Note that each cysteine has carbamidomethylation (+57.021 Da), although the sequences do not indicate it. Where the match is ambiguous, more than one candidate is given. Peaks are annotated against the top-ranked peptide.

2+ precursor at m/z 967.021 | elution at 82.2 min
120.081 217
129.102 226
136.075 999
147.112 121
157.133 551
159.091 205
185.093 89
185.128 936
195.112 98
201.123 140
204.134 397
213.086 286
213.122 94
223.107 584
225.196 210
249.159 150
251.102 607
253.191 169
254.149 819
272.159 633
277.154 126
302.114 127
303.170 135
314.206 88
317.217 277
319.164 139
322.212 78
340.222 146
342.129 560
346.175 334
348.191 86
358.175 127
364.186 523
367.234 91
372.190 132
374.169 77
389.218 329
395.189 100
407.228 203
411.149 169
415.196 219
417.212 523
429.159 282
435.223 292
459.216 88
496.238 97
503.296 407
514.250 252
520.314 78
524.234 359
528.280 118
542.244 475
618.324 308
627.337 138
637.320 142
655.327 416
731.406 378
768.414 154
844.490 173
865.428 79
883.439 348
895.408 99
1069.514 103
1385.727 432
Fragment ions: 136.075 [Imm-Y], 185.128 [b2], 254.149 [b3-18], 272.159 [b3], 251.102 [internal-SY], 223.107 [internal-SY-28], 342.129 [internal-PDE], 157.133 [a2], 364.186 [internal-LSY], 417.212 [b4-18], 542.244 [internal-PDESL], 1385.727 [y12], 655.327 [internal-PDESLI], 503.296 [y4], 204.134 [y2], 731.406 [y6], 346.175 [internal-LSY-18], 618.324 [y5], 435.223 [b4], 213.086 [internal-PD], 429.159 [internal-PDES], 317.217 [y3], 129.102 [y1-18], 415.196 [internal-LDW], 159.091 [Imm-W], 407.228 [a4], 844.490 [y7], 249.159 [internal-YL-28], 201.123 [internal-LS], 302.114 [internal-DW], 277.154 [internal-YL], 147.112 [y1], 528.280 [internal-ILDW], 185.093 [internal-PD-28], 314.206 [internal-SLI]
Proposed peptides:
#1 ALSYLPDESLILDWLGK (prob. 99%)
Modifications: none
Formula: C91H141N19O27
Calculated monoisotopic mass: 1932.0244 Da
Precursor neutral mass: 1932.027 Da
Residues the ladder does not order: A1-L2, P6-L10

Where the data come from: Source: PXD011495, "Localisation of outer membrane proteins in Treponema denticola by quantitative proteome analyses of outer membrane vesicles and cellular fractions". The specimen is from Treponema denticola ATCC 35405. Conditions of this sample: strain: ATCC 35405. Enzyme used for proteolysis: trypsin. Instrument = Q Exactive.